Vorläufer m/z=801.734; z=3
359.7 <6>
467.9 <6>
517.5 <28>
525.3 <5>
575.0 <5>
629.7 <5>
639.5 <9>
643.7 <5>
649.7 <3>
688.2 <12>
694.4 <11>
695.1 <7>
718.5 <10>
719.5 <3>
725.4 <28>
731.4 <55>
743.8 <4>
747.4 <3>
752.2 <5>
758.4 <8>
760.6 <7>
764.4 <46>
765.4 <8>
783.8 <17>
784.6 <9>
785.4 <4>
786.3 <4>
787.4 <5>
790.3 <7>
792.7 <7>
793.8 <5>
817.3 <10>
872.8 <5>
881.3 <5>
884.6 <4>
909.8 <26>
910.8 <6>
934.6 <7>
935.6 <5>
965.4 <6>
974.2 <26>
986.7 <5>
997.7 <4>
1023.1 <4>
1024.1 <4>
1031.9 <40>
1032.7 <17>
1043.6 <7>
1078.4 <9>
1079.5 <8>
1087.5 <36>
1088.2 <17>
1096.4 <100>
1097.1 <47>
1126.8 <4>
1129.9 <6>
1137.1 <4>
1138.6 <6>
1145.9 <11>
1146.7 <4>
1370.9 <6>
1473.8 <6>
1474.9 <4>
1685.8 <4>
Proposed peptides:
1) IVEDEGKLLEEDVTDNREATK, secure, 99%
Modifications: none
Molecular formula: C100H167N27O41
Backbone bonds with an ion: 14 of 20
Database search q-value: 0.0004
Organism: Butyrivibrio fibrisolvens
Order not fixed by the main ion series: G6-K7, T14-D15, N16-A19, T20-K21
Matched peaks:
* 718.5 = y6
* 359.7 = y6²⁺
* 934.6 = y8
* 467.9 = y8²⁺
* 517.5 = y9²⁺
* 575.0 = y10²⁺
* 639.5 = y11²⁺
* 760.6 = y13²⁺
* 817.3 = y14²⁺
* 909.8 = y16²⁺
* 974.2 = y17²⁺
* 1031.9 = y18²⁺
* 688.2 = y18³⁺
* 1096.4 = y19²⁺
* 731.4 = y19³⁺
* 1145.9 = y20²⁺
* 764.4 = y20³⁺
* 884.6 = b8
* 997.7 = b9
* 1370.9 = b12
* 1685.8 = b15
* 1078.4 = b19²⁺
* 725.4 = y19-H2O³⁺ or y19-NH3³⁺
* 1087.5 = y19-H2O²⁺ or y19-NH3²⁺
* 719.5 = y6 13C
* 935.6 = y8 13C

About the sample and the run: The peptides come from proteins digested with trypsin. Fragmented using CID. MS2 resolution: low (0.5 m/z tolerance).